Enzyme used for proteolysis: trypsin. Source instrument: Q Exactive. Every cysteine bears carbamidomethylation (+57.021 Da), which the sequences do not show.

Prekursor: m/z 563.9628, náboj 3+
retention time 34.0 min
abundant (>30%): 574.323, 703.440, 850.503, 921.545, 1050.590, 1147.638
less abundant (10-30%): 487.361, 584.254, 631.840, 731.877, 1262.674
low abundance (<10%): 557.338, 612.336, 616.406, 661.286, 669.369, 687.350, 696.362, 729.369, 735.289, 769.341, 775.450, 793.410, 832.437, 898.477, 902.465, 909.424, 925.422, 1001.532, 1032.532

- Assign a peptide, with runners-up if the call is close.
  NLAEDPEAFSELKVK, almost certain, 99%

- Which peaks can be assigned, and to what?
  487.361 y4
616.406 y5
703.440 y6
850.503 y7
921.545 y8
1050.590 y9
1147.638 y10
574.323 y10²⁺
1262.674 y11
631.840 y11²⁺
696.362 y12²⁺
731.877 y13²⁺
769.341 b7
687.350 y12-H2O²⁺
661.286 internal PEAFSE

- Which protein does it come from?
  Chlorophyll a-b binding protein 2.4, chloroplastic (LHCB2.4, Q9XF87), residues 199 to 213 (not unique: other genes encoding it, 8).

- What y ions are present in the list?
  y4, y5, y6, y7, y8, y9, y10, y11, y12 and y13.

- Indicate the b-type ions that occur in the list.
  b7.

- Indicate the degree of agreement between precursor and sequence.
  The error is +2.6 ppm, given a calculated m/z of 563.9613.